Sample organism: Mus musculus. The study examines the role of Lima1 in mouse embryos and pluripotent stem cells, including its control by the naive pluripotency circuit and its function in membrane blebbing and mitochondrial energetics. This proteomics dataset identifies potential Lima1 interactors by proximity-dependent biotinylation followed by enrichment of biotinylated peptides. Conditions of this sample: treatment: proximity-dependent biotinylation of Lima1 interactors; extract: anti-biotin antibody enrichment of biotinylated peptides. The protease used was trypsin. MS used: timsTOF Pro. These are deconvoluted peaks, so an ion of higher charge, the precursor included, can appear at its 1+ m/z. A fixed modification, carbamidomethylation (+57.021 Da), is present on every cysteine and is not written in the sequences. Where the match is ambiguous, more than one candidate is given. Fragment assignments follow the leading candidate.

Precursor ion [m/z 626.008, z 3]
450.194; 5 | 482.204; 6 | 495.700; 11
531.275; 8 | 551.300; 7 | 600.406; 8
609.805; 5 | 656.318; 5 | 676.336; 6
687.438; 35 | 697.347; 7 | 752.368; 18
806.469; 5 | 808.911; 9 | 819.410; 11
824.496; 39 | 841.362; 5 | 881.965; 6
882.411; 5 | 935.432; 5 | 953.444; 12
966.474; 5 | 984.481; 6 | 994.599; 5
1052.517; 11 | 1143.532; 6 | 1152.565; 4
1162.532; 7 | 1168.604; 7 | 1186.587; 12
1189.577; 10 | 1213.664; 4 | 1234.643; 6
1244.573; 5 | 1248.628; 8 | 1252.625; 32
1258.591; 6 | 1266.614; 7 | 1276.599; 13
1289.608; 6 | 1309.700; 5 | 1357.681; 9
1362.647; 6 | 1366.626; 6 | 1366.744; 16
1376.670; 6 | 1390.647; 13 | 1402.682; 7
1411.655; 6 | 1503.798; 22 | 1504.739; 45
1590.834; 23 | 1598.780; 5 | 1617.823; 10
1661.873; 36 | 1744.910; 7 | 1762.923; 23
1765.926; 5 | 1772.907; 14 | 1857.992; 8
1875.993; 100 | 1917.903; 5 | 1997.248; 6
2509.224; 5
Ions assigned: y5 at 600.41, y6 +S at 687.44, y7 +H at 824.50, y9 +AV at 994.60, y12 +GEW at 1366.74, y13 +H at 1503.80, y14 +S at 1590.83, y15 +A at 1661.87, y16 +T at 1762.92, y16 2+ at 881.97, b8 at 882.41, b9 +A at 953.44, b10 +V at 1052.52, b11 +H at 1189.58, b12 +S at 1276.60, b14 2+ +VQ at 752.37, b15 2+ +L at 808.91, y16-H2O at 1744.91, b9-H2O at 935.43, b12-H2O at 1258.59, precursor at 1875.99
Candidate sequences:
* LTASHGEWAVHSVQLLK: confident, 99%
Mods: none
Calculated monoisotopic mass: 1875.0003 Da
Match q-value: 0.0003
Protein match: Dynein axonemal assembly factor 5 (Dnaaf5, B9EJR8)
Residues: 568-584
Protein's organism: Mus musculus
Precursor neutral mass: 1875.002 Da
Order taken from the database: G6-W8, V13-Q14, L16-K17